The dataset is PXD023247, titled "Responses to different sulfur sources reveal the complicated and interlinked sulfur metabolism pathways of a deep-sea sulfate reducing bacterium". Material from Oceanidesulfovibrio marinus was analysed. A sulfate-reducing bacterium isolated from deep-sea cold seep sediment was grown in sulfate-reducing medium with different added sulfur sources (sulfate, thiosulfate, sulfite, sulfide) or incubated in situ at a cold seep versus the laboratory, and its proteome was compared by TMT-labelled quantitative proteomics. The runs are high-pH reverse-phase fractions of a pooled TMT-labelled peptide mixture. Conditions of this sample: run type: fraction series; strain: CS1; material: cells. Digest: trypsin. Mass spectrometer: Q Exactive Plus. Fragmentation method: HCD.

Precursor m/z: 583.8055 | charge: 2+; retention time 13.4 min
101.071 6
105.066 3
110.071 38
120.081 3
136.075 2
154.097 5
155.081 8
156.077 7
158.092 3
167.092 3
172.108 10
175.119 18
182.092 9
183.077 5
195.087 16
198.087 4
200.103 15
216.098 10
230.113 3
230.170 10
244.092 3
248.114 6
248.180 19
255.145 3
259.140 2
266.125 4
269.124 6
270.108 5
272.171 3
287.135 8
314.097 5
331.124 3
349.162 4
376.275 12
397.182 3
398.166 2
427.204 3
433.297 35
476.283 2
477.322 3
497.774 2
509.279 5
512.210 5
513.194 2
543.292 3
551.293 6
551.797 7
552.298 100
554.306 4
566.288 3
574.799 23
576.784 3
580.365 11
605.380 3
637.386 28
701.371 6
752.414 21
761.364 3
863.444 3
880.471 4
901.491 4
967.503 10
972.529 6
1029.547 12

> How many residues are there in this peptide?
It has 11 residues.

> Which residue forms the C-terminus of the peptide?
Arginine (R).

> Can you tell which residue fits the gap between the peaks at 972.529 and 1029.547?
The gap amounts to 57.018; the matching residue is glycine (G) at residue mass 57.021.

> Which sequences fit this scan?
HGATVFGPQPR
Certainty: firm, 99%

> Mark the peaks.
[(101.071, "Imm-Q"), (110.071, "Imm-H"), (120.081, "Imm-F"), (158.092, "y1-NH3"), (167.092, "a2"), (175.119, "y1"), (195.087, "b2"), (230.113, "internal GAT"), (248.114, "b3-H2O"), (255.145, "y2-NH3"), (266.125, "b3"), (272.171, "y2"), (349.162, "b4-H2O"), (554.306, "y5"), (574.799, "precursor-H2O^2"), (701.371, "y6"), (901.491, "y8"), (972.529, "y9"), (1029.547, "y10")]

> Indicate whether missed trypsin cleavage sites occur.
None were missed.

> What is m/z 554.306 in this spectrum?
The ion y5 accounts for m/z 554.306: the last 5 residues (GPQPR), charge 1+.

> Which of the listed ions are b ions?
b2 and b3.

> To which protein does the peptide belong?
Large ribosomal subunit protein uL4 (rplD, A0A6P1ZE37), residues 85 to 95.